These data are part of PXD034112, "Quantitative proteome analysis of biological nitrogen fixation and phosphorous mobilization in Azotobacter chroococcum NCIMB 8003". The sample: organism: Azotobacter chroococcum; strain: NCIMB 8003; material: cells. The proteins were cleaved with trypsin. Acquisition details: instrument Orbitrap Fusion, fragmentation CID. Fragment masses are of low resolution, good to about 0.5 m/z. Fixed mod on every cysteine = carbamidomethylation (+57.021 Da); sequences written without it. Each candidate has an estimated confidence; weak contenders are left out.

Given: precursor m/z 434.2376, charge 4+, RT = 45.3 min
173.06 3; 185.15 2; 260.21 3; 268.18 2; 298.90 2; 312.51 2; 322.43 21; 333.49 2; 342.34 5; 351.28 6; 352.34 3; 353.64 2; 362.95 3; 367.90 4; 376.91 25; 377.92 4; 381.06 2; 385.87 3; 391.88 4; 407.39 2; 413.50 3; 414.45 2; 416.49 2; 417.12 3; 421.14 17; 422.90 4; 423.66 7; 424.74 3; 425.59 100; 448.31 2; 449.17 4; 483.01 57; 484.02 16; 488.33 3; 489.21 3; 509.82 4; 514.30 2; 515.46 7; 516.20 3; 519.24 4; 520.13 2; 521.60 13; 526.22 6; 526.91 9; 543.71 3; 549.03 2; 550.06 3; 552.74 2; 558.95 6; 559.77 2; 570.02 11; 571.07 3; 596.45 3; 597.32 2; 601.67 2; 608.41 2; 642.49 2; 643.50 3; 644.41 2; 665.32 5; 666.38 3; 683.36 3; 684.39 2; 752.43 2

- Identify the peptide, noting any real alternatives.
  ATIYFSSPLMPHNKK
Reliability: almost certain
Also possible: -

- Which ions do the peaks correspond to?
  y8(2+) (483.01), b7-18(2+) (376.91), y8(3+) (322.43), a4 (421.14), y13(3+) (521.60), y10(2+) (570.02), b4 (449.17), b2 (173.06), b6 (683.36)